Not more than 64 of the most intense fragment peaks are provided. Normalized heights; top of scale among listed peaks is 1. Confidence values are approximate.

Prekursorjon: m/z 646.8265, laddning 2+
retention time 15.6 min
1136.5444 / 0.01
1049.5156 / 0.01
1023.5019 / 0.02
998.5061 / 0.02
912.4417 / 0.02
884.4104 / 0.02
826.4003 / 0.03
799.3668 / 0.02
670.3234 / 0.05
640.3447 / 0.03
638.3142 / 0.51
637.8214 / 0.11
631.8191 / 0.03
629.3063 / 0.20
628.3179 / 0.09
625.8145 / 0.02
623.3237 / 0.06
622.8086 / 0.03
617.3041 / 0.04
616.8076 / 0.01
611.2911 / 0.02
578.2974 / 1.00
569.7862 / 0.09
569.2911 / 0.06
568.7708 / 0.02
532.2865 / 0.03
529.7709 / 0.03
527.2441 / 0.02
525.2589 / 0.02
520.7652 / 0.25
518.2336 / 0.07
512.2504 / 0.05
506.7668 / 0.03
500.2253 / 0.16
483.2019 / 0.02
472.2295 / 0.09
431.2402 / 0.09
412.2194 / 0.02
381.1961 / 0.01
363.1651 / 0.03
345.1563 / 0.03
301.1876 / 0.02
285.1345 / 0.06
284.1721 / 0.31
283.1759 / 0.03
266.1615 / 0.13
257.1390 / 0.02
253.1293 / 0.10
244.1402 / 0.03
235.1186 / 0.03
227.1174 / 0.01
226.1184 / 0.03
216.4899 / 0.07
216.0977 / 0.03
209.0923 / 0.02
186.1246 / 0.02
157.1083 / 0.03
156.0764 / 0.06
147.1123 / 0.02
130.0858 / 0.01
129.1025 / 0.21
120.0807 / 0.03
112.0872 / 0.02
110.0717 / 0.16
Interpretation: RSHLESSSRPH
Match probability: 0.99
Modifications: none | Chemical formula: C52H85N21O18 | Explained intensity: 33% | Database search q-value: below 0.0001 | Precursor neutral mass: 1291.638 Da | Order not shown by the fragments: none
Fragment assignments: {"110.0717": "H immonium", "112.0872": "R-NH3 immonium", "156.0764": "y1", "227.1174": "b2-NH3", "235.1186": "y2-H2O", "244.1402": "b2", "253.1293": "y2", "381.1961": "b3", "512.2504": "b9-NH3 2+", "520.7652": "b9 2+", "525.2589": "y9 2+", "568.7708": "y10 2+", "569.2911": "b10 2+", "623.3237": "b5", "637.8214": "p-H2O 2+", "638.3142": "p-NH3 2+", "670.3234": "y6", "799.3668": "y7", "884.4104": "b8", "912.4417": "y8", "1023.5019": "b9-NH3", "1049.5156": "y9", "1136.5444": "y10"}

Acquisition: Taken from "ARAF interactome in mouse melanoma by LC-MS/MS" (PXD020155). Biological source: Mus musculus. The sample: strain: NRAS-mutated mouse melanoma cells; material: cultured melanoma cells; medium: HAM F-12 with 10% fetal bovine serum; extract: anti-ARAF immunoprecipitation, on-bead tryptic digest. Peptides were produced with trypsin as the protease. Fragmentation by HCD; spectra measured on Q Exactive HF-X.